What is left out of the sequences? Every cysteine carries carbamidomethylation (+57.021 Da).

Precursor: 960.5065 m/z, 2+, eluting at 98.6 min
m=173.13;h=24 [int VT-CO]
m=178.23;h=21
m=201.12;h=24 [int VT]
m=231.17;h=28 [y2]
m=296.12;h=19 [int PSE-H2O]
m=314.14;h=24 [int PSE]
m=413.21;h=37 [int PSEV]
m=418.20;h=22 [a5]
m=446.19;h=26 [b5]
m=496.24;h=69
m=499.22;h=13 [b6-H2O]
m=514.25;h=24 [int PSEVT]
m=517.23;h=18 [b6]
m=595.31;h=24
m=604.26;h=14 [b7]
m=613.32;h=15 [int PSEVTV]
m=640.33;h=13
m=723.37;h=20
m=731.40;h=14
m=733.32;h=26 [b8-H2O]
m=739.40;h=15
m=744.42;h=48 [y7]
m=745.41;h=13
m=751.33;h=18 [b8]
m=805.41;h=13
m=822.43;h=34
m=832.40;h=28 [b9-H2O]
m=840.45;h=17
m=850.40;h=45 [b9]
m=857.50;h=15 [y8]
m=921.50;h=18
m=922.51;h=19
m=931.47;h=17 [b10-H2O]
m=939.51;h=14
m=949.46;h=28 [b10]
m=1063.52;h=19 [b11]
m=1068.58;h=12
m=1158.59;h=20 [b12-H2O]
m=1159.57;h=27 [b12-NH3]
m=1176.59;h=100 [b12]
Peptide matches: {"SSDGVASFVVNLPSEVTVL": "confident, 99%"}
Chemical formula: C85H138N20O30
Mass error: +5.0 ppm
Backbone bonds with an ion: 9 of 18
Order not shown by the fragments: S1-V5, P13-T17, V18-L19

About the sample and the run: Digestion of the proteins employed trypsin. Setup: Orbitrap Fusion Lumos, HCD.